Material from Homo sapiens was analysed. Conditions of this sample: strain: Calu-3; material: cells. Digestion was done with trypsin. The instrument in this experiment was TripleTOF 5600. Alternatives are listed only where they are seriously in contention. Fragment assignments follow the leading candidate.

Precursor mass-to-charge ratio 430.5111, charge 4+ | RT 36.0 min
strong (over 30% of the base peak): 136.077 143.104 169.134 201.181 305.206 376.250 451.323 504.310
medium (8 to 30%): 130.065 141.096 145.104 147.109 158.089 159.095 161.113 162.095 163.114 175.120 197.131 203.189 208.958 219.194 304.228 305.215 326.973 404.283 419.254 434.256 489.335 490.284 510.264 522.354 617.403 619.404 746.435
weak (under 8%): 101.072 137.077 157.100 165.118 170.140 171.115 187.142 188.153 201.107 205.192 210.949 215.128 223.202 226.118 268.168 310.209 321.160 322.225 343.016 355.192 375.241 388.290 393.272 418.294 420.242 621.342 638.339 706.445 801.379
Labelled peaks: 376.250 b1 | 504.310 b2 | 451.323 y1 | 305.215 whole tag | 746.435 b4 | 619.404 y3 | 617.403 b3 | 522.354 y2 | 101.072 Q immonium | 268.168 internal-PVA | 310.209 y3^2 | 706.445 y4
Call: [+304.2054]-AQLEPVASPAK[+304.2054]
Conf.: very strong, 99%
Runners-up: none found
Mods: an iTRAQ 8-plex tag on the N-terminus and an iTRAQ 8-plex tag on K11; Elemental formula: C63[13C]14H131N19[15N]2O22; Explained intensity: 32%; Bonds covered: 8 of 10; From protein: Plectin (PLEC, Q15149); Protein positions: 1428-1438; Taxon: Homo sapiens; Neutral mass: 1718.015 Da